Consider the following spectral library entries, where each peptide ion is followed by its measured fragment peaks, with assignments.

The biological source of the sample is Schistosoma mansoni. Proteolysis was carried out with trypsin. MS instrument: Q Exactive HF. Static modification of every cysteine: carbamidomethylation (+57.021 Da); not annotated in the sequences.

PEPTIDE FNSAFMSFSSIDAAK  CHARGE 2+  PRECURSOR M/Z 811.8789
112.611 48
120.081 831 imm(F)
125.394 47
128.125 50
129.102 53 y1-H2O
144.378 44
144.465 47
147.112 78 y1
200.194 52
213.086 44
217.097 58
218.150 70 y2
245.092 137 b2-NH3
262.118 247 b2
289.187 52 y3
299.040 55
304.128 61
307.166 61
331.140 208 b3-H2O
349.150 123 b3
375.167 90
393.169 59
397.810 111
397.841 434
404.214 69 y4
420.186 88 b4
505.890 65
545.035 72
604.330 106 y6
623.055 79
691.363 136 y7
780.384 102
839.429 116
925.459 658 y9
1056.507 337 y10
1179.879 110
1203.572 240 y11
1558.205 133
1591.332 999
Reliability: firm